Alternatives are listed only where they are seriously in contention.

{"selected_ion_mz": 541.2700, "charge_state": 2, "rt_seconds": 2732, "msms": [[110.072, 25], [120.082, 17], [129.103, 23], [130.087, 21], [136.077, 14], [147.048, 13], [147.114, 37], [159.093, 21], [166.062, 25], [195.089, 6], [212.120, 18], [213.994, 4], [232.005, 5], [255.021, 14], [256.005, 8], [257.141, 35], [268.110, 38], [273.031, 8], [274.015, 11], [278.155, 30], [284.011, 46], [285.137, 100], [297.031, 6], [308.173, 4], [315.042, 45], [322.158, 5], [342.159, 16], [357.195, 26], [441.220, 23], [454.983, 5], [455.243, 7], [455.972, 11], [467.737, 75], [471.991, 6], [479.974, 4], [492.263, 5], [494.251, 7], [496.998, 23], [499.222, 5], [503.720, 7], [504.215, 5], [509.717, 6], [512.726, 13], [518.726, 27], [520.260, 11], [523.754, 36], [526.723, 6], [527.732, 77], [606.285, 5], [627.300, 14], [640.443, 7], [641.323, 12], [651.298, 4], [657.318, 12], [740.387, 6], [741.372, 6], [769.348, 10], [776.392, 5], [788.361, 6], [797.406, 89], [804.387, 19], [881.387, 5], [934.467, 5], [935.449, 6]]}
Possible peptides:
- FHGLWYMK, 0.99
Mods: none; Precursor error: +3.6 ppm; Explained intensity: 54%; Bonds covered: 7 of 7; Protein: Toll-like receptor 2 (TLR2, O60603); Neutral mass: 1080.525 Da
Assigned peaks:
147.114 y1
278.155 y2
441.220 y3
627.300 y4
740.387 y5
797.406 y6
934.467 y7
467.737 y7^2
285.137 b2
342.159 b3
455.243 b4
641.323 b5
804.387 b6
129.103 y1-18
130.087 y1-17
257.141 a2
776.392 a6
195.089 internal HG
308.173 internal HGL
357.195 internal GLW
494.251 internal HGLW
520.260 internal GLWY
110.072 imm. H
120.082 imm. F
136.077 imm. Y
159.093 imm. W

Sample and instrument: The sample was taken from Homo sapiens. The protein sample was treated with trypsin for digestion. Tandem mass spectra were obtained by HCD.